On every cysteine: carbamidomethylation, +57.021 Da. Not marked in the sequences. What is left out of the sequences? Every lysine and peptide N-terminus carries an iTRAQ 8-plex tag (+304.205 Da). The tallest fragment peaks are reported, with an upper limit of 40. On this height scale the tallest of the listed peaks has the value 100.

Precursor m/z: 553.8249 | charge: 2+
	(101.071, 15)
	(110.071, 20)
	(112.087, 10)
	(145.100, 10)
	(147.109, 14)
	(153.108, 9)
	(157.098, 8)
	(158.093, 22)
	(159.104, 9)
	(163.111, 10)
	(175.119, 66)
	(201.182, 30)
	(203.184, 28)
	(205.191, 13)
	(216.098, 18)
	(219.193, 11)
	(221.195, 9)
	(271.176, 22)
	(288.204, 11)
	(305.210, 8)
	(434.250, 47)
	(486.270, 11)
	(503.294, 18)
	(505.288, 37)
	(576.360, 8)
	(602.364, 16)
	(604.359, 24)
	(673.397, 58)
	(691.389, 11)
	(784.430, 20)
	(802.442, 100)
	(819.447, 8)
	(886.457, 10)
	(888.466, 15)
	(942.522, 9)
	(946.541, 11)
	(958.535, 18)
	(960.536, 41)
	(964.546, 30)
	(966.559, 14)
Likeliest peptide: EAVSQLR [near certain]
Mods: only the fixed ones
Elemental formula: C40[13C]7H83N14[15N]O15
Theoretical neutral mass: 1105.6398 Da
Bonds covered: 6 of 6
Neutral mass: 1105.635 Da
Residues whose order the peaks leave open: none
Marked peaks:
175.119 → y1
288.204 → y2
503.294 → y4
602.364 → y5
673.397 → y6
434.250 → b1
505.288 → b2
604.359 → b3
691.389 → b4
819.447 → b5
158.093 → y1-NH3
271.176 → y2-NH3
486.270 → y4-NH3
576.360 → a3
216.098 → SQ internal
101.071 → imm Q
112.087 → imm R-NH3
305.210 → whole tag

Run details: The sample was taken from Capra hircus. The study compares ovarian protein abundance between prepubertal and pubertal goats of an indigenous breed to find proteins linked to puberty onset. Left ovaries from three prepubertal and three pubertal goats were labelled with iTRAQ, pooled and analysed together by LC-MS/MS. Sample details: strain: Anhui white goat; material: ovary; itraq mix: prepubertal and pubertal ovaries. enzyme=trypsin. The experiment used Q Exactive HF as its mass spectrometer.